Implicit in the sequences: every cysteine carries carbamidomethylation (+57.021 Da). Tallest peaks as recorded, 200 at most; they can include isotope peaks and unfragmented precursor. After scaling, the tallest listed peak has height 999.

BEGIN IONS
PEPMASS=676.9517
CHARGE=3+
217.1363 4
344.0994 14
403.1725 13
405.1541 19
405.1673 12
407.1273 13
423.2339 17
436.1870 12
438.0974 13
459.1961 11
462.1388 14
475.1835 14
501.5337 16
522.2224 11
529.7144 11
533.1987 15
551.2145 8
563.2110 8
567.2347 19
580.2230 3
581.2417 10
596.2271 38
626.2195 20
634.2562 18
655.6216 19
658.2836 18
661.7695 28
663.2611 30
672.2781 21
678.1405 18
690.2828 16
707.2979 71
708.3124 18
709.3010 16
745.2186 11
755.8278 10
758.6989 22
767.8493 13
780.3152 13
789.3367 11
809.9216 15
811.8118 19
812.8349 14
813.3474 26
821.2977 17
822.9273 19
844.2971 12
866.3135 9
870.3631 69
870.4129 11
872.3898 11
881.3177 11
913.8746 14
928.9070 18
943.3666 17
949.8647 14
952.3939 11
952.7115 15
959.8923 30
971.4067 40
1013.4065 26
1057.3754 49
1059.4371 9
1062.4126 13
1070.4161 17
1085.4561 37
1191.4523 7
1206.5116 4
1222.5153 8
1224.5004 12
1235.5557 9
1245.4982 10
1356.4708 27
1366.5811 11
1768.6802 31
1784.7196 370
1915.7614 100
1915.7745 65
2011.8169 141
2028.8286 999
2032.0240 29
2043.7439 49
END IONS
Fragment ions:
* 436.1870 = y3+
* 551.2145 = y4+
* 707.2979 = y6+
* 870.3631 = y7+
* 971.4067 = y8+
* 1085.4561 = y9+
* 1222.5153 = y10+
* 755.8278 = y12++
* 812.8349 = y13++
* 1784.7196 = y14+
* 1915.7614 = y15+
* 405.1673 = b3+
* 529.7144 = b8++
* 661.7695 = b10++
* 690.2828 = b11++
* 533.1987 = y4-H2O+
* 949.8647 = y15-NH3++
* 217.1363 = a2+
* 2028.8286 = precursor+
* 403.1725 = NCK internal
Interpretation: LMCNCKHNTYGVDCEK
Conf.: 99%
Modifications: only the fixed ones
Chemical formula: C81H129N25O28S4
Mass error: +0.5 ppm
Cleavages seen: 12 of 15
Source protein: Laminin subunit gamma-1 (Lamc1, P02468)
Position in protein: 301-316
Neutral mass: 2027.833 Da
Order not fixed by the main ion series: C5-K6, C14-K16

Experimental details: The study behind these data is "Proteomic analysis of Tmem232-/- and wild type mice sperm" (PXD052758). Origin (species): Mus musculus. Recorded for this sample: material: sperm from caudal epididymis; time: 8 weeks old; multiplexed genotypes: Tmem232 knockout and wild type. The peptides result from digestion with trypsin. Acquisition instrument: timsTOF Pro. The peak lists were processed by MaxQuant, which moves fragments of known charge to their 1+ m/z.